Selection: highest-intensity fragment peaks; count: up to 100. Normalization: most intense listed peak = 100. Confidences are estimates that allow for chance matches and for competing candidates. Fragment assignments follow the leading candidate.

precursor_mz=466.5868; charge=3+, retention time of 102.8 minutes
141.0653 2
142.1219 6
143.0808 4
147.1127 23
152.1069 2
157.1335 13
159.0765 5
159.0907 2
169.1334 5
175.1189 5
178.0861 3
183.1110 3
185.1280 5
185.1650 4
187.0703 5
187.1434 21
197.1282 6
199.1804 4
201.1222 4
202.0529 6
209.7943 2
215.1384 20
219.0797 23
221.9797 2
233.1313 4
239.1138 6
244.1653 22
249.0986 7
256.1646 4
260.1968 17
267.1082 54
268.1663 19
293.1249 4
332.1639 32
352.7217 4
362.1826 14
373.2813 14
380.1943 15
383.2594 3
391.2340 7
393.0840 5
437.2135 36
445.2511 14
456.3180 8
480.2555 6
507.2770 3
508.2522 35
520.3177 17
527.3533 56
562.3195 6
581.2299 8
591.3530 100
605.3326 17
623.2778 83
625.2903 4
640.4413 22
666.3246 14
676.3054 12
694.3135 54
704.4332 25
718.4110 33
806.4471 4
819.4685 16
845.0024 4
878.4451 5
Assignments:
147.1127  y1
260.1968  y2
373.2813  y3
187.1434  y3^2+
520.3177  y4
591.3530  y5
704.4332  y6
352.7217  y6^2+
267.1082  b2
380.1943  b3
437.2135  b4
508.2522  b5
623.2778  b6
694.3135  b7
878.4451  b9
456.3180  y4-CH4SO
527.3533  y5-CH4SO
640.4413  y6-CH4SO
249.0986  b2-H2O
362.1826  b3-H2O
676.3054  b7-H2O
239.1138  a2
480.2555  a5
666.3246  a7
445.2511  p-CH4SO^3+
157.1335  int(AL-CO)
159.0765  int(AD-CO)
185.1280  int(AL)
187.0703  int(AD)
219.0797  int(AM[+15.9949])
256.1646  int(ALA)
332.1639  int(LAM[+15.9949])
Putative IDs: {"HEIGADALAM[+15.9949]IIK": "99%"}
Mods: oxidation on M10
Formula: C61H104N16O19S
Mass error: +0.1 ppm
Bond coverage: 11 of 12
Residues the ladder does not order: H1-E2

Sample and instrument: The sample: organism: Methanomassiliicoccus luminyensis; strain: DSM 25720; material: cells; extract: whole cell extract; time: 10 days growth. Protease used: trypsin. Measured on Q Exactive (HCD).